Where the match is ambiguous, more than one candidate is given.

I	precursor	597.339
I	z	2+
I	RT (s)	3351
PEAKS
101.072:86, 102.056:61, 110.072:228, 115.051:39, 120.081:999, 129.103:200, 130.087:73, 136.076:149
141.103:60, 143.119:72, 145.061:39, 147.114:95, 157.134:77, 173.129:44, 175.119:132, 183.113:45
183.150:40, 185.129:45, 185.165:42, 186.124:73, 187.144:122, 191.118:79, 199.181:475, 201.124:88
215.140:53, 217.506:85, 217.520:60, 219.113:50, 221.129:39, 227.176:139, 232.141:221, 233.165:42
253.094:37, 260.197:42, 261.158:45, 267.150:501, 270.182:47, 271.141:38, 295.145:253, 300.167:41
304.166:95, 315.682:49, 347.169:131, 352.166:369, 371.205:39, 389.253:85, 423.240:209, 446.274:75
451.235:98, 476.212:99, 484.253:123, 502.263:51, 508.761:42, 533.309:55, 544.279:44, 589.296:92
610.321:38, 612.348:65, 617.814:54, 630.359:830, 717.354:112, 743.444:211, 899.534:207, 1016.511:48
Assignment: FFGVIPSGK[GG]K (99%)
Molecular formula: C57H88N14O14
Monoisotopic mass: 1192.6604 Da
Matched intensity: 57%
Cleavages seen: 8 of 9
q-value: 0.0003
Precursor neutral mass: 1192.663 Da
Residues the ladder does not order: none
Fragment matches:
imm F	120.08
y1-H2O	129.10
y1-NH3	130.09
int. SG	145.06
y1	147.11
a2	267.15
int. GVI	270.18
b2	295.15
int. GK[GG]	300.17
int. FGV	304.17
y5++	315.68
b3	352.17
y2	389.25
a4	423.24
y3	446.27
b4	451.24
int. PSGK[GG]	484.25
y4	533.31
y5-H2O	612.35
y5	630.36
y6	743.44
y8	899.53

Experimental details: The sample was taken from Homo sapiens. The protease used was trypsin. Instrument: Q Exactive (fragmentation by HCD).